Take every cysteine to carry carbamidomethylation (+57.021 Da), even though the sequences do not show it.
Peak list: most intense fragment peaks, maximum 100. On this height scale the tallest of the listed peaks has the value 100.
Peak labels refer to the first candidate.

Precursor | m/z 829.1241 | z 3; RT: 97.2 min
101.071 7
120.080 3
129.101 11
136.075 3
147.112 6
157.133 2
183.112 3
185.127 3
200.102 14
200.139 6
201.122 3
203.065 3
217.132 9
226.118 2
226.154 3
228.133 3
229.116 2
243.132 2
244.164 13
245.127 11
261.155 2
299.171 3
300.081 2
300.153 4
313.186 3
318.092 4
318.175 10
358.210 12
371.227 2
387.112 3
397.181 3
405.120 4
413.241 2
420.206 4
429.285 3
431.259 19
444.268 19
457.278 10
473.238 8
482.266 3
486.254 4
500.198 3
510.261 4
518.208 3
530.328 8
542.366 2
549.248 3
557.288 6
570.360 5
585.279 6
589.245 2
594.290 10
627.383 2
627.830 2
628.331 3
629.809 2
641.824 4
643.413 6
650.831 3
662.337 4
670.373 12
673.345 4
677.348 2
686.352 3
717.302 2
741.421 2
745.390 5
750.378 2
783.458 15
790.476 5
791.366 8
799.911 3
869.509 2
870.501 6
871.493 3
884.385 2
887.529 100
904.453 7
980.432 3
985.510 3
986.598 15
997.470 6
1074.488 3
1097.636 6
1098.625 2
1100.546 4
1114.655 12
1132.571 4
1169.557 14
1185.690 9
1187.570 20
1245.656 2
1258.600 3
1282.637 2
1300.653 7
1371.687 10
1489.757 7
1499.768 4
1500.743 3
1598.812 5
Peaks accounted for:
y1 +K: 147.112
y2 +N: 261.155
y3 +G: 318.175
y4 +L: 431.259
y5 +V: 530.328
y6 +L: 643.413
y7 +F: 790.476
y8 +P: 887.529
y8^2+: 444.268
y9 +V: 986.598
y10 +Q: 1114.655
y11 +A: 1185.690
b3 +KEL: 371.227
b4 +D: 486.254
b5 +A: 557.288
b6 +L: 670.373
b7 +L: 783.458
b9 +SD: 985.510
b10 +D: 1100.546
b11 +S: 1187.570
b11^2+: 594.290
b12 +L: 1300.653
b12^2+: 650.831
b13 +A: 1371.687
b13^2+: 686.352
b14^2+ +Q: 750.378
b15 +V: 1598.812
b15^2+: 799.911
y1-18: 129.101
y10-17: 1097.636
b11-18: 1169.557
b11-18^2+: 585.279
b12-18: 1282.637
b12-18^2+: 641.824
b13-18^2+: 677.348
internal-AL-28: 157.133
internal-LS-18: 183.112
internal-AL: 185.127
internal-AQ: 200.102
internal-QV-28: 200.139
internal-LS: 201.122
internal-SD: 203.065
internal-PF-28: 217.132
internal-QV: 228.133
internal-LD: 229.116
internal-EL: 243.132
internal-PF: 245.127
internal-AQV: 299.171
internal-SDD-18: 300.081
internal-LDA: 300.153
internal-LAQ: 313.186
internal-SDD: 318.092
internal-PFL: 358.210
internal-SDDS: 405.120
internal-VPFL: 457.278
internal-PFLVL: 570.360
internal-PFLVLG: 627.383
imm. Q: 101.071
imm. F: 120.080
What it could be:
#1 KELDALLSDDSLAQVPFLVLGNK (confidence 0.99)
Calculated monoisotopic mass: 2484.3476 Da | Cleavages seen: 19 of 22 | Protein match: GTP-binding protein SAR1A (AXG93_3932s1170, A0A176VJ02) | Order not shown by the fragments: K1-L3, S8-D9

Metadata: Sample source (organism): Marchantia polymorpha. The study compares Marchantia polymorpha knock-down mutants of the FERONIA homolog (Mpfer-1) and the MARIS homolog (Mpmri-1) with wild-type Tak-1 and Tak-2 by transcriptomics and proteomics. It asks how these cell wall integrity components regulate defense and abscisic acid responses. Recorded for this sample: run type: fraction series; material: thallus with rhizoids; pooled conditions: Tak-1, Tak-2, Mpfer-1, Mpmri-1; extract: strong cation exchange fractionation; fraction: SCX fraction 7. Digestion of the proteins employed trypsin. Acquisition details: instrument Q Exactive Plus, fragmentation HCD.